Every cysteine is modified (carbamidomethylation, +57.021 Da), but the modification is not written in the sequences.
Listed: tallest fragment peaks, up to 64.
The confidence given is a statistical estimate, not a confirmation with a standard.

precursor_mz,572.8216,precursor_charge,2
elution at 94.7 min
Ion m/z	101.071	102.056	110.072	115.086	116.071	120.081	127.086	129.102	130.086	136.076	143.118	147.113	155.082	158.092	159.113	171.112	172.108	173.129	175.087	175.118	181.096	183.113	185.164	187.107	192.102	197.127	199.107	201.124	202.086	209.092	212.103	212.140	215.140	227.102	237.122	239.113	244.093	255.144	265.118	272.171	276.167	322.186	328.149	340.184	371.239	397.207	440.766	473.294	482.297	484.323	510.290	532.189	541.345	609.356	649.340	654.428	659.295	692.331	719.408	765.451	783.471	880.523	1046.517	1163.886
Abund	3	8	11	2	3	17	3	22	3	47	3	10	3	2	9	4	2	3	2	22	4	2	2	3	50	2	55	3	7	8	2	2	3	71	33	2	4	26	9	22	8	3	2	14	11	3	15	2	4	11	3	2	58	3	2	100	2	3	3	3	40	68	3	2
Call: YTPELGLVPR [0.99]
Precursor error: -0.1 ppm
Intensity explained: 75%
Taxon: Homo sapiens
Explained peaks: y1 +R = 175.12, y2 +P = 272.17, y3 +V = 371.24, y4 +L = 484.32, y5 +G = 541.35, y6 +L = 654.43, y7 +E = 783.47, y8 +P = 880.52, y8++ = 440.77, b2 +YT = 265.12, y1-NH3 = 158.09, y2-NH3 = 255.14, a2 = 237.12, internal LG-CO = 143.12, internal LG = 171.11, internal TP-H2O = 181.10, internal VP = 197.13, internal TP = 199.11, internal PE-H2O = 209.09, internal PE = 227.10, internal TPE = 328.15, internal PEL = 340.18, internal PELG = 397.21, internal PELGL = 510.29, internal PELGLV = 609.36, imm E = 102.06, imm Y = 136.08

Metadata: This sample is of Homo sapiens origin. Cultured ZR-75-1 cells fractionated into cytoplasmic fraction, proteins digested with trypsin, label-free LC-MS/MS on a Q Exactive; duplicate injections per sample. Conditions of this sample: strain: ZR-75-1; material: cultured breast cancer cells; health: breast carcinoma cell line; method: label-free LC-MS/MS, Q Exactive. Dissociation method: HCD.